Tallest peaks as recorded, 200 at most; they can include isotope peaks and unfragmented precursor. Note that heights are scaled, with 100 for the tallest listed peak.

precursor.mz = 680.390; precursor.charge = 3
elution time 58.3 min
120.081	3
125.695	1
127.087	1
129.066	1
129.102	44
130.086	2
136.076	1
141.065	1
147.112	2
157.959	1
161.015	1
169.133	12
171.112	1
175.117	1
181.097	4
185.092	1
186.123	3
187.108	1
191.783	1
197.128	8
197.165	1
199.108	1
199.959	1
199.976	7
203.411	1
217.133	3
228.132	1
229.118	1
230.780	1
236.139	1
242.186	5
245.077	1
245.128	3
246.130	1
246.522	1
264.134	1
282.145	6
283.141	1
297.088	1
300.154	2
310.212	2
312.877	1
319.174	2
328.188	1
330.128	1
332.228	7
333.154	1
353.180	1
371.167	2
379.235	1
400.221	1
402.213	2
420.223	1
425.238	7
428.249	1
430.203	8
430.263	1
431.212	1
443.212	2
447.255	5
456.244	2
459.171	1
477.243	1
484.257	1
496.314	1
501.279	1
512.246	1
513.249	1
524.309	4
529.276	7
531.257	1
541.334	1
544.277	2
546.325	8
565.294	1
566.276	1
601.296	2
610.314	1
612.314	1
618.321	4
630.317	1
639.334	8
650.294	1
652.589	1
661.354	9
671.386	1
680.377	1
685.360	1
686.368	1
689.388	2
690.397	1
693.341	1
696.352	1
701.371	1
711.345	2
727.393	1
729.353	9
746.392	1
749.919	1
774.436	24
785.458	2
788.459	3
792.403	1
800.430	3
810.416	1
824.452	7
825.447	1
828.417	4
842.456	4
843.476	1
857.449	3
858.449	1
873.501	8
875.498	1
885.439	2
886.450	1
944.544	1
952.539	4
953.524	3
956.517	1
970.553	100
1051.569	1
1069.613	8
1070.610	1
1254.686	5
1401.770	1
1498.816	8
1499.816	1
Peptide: IKPTTPFGQVPVLDVDGKK
Chance of being right: 99%
Mods: none; Intensity explained: 56%; Measured neutral mass: 2038.148 Da
Fragment ions:
120.081	immonium F
129.102	y1-H2O
130.086	y1-NH3
147.112	y1
169.133	VP-CO internal
171.112	PT-CO internal
181.097	PT-H2O internal
186.123	GK internal
197.128	VP internal
199.108	PT internal
217.133	PF-CO internal
228.132	QV internal
229.118	LD internal
242.186	b2
245.128	PF internal
246.130	PF internal isotope
282.145	PTT-H2O internal
300.154	PTT internal
310.212	PVL internal
328.188	VLD internal
330.128	DVD internal
332.228	y3
333.154	FGQ internal
400.221	VDGK internal
425.238	PVLD internal
428.249	y8-H2O^2
443.212	LDVD internal
447.255	y4
524.309	b5-NH3
529.276	PFGQV internal
541.334	b5
544.277	PTTPF internal
546.325	y5
601.296	PTTPFG internal
639.334	PVLDVD internal
661.354	y6
749.919	y14^2
774.436	y7
785.458	b7
800.430	y15^2
824.452	b8-H2O
842.456	y16-NH3^2
873.501	y8
952.539	b9-H2O
953.524	b9-NH3
1069.613	b10
1070.610	b10 isotope
1254.686	y12
1401.770	y13
1498.816	y14
1499.816	y14 isotope

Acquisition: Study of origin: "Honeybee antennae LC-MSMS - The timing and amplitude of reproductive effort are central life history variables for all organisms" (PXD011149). Material from Apis mellifera was analysed. Nurse bee antennae homogenized in liquid nitrogen, urea/thiourea/CHAPS lysis, trypsin digestion, high pH reversed-phase fractionation into 7 fractions; nano-LC-MS/MS on Q Exactive HF with EASY-nLC 1200; label-free quantification in PEAKS. Protein cleavage by trypsin.